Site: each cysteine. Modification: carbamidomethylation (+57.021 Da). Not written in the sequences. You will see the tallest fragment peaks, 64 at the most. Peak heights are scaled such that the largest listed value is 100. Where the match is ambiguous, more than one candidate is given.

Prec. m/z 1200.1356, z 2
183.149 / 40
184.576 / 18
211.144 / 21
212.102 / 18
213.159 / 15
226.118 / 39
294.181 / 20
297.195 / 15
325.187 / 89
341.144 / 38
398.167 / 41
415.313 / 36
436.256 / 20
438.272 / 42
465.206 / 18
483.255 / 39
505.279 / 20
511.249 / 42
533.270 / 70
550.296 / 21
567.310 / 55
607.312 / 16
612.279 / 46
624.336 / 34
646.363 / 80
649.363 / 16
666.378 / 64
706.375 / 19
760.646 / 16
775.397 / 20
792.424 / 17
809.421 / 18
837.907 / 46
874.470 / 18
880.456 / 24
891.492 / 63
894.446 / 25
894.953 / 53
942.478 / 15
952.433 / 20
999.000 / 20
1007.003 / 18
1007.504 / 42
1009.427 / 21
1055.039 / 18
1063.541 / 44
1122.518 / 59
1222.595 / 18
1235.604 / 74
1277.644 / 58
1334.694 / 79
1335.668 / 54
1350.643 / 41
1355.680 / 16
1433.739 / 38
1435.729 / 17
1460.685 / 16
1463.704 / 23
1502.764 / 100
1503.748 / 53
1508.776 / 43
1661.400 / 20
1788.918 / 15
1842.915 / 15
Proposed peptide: GPAPLNLEVPTHEFPNEGLLVVG (confident, 99%)
Formula: C110H171N27O33; Precursor error: +1.4 ppm; Intensity explained: 51%; Bond coverage: 11 of 22; Protein match: Cytochrome b-c1 complex subunit Rieske, mitochondrial (RFeSP, Q9VQ29); Protein positions: 208-230; Species: Drosophila melanogaster; Observed mass: 2398.257 Da
Explained peaks: {"b3": 226.118, "int(PLN)": 325.187, "int(PNE)": 341.144, "int(PNEG)": 398.167, "b5": 436.256, "int(PLNL)": 438.272, "int(PTHE)": 465.206, "int(PNEGL)": 511.249, "b6-NH3": 533.270, "b6": 550.296, "int(PLNLE)": 567.310, "int(PTHEF)": 612.279, "int(PNEGLL)": 624.336, "b7-NH3": 646.363, "int(PLNLEV)": 666.378, "y13^2+": 706.375, "b8-NH3": 775.397, "b8": 792.424, "b9-NH3": 874.470, "b9": 891.492, "b19^2+": 1007.003, "b19^2+ isotope": 1007.504, "b20-NH3^2+": 1055.039, "b20^2+": 1063.541, "b13": 1355.680, "b14": 1502.764, "y14": 1508.776, "b17": 1842.915}

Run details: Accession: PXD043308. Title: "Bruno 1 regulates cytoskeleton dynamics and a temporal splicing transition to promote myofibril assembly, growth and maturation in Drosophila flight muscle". The origin of the sample is Drosophila melanogaster. Sample conditions: material: flight muscle. The peptides result from digestion with trypsin. Spectra were acquired by HCD fragmentation; the instrument was Q Exactive HF.